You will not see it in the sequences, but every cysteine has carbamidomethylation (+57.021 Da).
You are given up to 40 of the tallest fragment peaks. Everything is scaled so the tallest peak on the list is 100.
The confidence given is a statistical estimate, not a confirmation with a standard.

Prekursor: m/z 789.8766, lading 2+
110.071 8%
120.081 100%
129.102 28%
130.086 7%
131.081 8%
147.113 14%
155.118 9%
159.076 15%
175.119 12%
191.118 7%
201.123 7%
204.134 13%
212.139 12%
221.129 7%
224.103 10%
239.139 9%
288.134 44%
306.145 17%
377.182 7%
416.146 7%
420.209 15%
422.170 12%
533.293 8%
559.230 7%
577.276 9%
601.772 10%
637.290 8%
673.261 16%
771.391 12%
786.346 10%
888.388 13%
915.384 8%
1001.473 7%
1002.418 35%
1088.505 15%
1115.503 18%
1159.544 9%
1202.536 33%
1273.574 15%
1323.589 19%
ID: [+26.0157]-TKCDEWSIISEGK
Match confidence: 35%
Competing matches: anything else [65%]
Precursor neutral mass: 1577.739 Da
Peak identities: 129.102 = y(1)-H2O | 130.086 = y(1)-NH3 | 147.113 = y(1) | 204.134 = y(2) | 239.139 = b(2)-NH3 | 420.209 = y(4) | 533.293 = y(5) | 1159.544 = b(9) | 1323.589 = y(11)

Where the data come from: The sample was sourced from Mus musculus. The sample: material: blood plasma. The protease here was trypsin. Fragment ions were generated by HCD.